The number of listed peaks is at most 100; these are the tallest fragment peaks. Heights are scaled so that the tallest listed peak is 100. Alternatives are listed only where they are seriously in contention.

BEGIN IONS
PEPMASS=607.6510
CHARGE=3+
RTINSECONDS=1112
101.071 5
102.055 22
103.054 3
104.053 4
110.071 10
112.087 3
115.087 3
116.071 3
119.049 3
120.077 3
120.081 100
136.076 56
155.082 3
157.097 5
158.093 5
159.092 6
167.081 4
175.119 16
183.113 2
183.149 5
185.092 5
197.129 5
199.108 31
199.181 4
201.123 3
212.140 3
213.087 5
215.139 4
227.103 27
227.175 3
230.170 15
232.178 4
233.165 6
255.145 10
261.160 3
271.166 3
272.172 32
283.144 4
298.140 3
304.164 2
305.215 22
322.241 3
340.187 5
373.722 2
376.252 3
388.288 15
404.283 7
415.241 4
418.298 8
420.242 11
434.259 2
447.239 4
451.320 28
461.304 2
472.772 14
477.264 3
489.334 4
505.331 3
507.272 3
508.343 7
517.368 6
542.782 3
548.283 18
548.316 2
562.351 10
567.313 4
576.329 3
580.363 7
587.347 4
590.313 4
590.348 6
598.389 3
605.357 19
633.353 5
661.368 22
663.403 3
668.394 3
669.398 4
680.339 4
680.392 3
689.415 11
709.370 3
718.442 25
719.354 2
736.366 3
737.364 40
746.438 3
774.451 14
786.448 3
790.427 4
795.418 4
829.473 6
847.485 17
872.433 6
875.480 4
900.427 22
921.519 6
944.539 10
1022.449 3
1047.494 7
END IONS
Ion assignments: E immonium = 102.06, R-17 immonium = 112.09, F immonium = 120.08, Y immonium = 136.08, y1-17 = 158.09, y1 = 175.12, internal EP-28 = 199.11, internal II-28 = 199.18, internal EP = 227.10, internal II = 227.18, internal FI-28 = 233.17, y2-17 = 255.15, internal FI = 261.16, y2 = 272.17, tag ion = 305.22, b1 = 420.24, b2 = 507.27, y4 = 548.28, b3-18 = 590.31, y5 = 661.37, a4 = 709.37, b4-18 = 719.35, b4 = 737.36, y6 = 774.45, a5 = 872.43, b5 = 900.43, y7 = 921.52, b6 = 1047.49
First choice: (tmtpro)-DSTEYFIIFEPR
How sure: very high
Modified residues: a TMTpro tag on the N-terminus
Formula: C79[13C]7H126N16[15N]2O25
Calculated mass: 1819.9317 Da
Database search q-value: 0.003
Measured neutral mass: 1819.931 Da

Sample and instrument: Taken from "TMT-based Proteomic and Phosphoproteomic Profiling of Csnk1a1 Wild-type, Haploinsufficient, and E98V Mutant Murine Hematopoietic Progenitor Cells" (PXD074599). The sample under study is from Mus musculus. SDS lysis, PAC/SP3 Lys-C/trypsin digestion, TMTpro 16-plex labelling and pooling, Ti-IMAC phosphoenrichment, high-pH fractionation (46 proteome or 12 phospho fractions), Evosep One 60 SPD, Orbitrap Exploris 480 positive Top10 DDA with HCD. The sample: material: hematopoietic progenitor cells; extract: total proteome; mixed genotypes: Csnk1a1 wild type, heterozygous floxed, haploinsufficient, E98V mutant; fraction: 28. Protease for the digest: trypsin. MS2 spectra: HCD, acquired on Orbitrap Exploris 480.